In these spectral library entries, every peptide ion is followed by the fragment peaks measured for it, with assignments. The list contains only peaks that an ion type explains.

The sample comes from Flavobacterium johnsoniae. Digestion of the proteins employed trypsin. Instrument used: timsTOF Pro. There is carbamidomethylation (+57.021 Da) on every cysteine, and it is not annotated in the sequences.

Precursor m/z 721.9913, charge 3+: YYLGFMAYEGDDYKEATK
  2000.917	70 y17
  1837.840	999 y16
  1724.743	574 y15
  1667.726	344 y14
  1520.668	270 y13
  1026.469	68 y9
  739.402	72 y6
  695.309	97 y12 2+
  448.243	51 y4
  327.131	156 b2
  319.195	84 y3
  299.139	282 a2
Est. probability: 0.99

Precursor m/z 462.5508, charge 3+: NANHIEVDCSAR
  949.442	418 y8
  836.363	367 y7
  707.315	388 y6
  679.322	270 b6
  662.281	203 b6-NH3
  608.246	750 y5
  592.259	180 y10-NH3 2+
  590.236	118 y5-H2O
  550.280	172 b5
  543.754	115 y9 2+
  493.221	999 y4
  476.186	253 y4-NH3
  437.193	264 b4
  380.196	115 int(HIE)
  333.192	345 y3
Est. probability: 0.90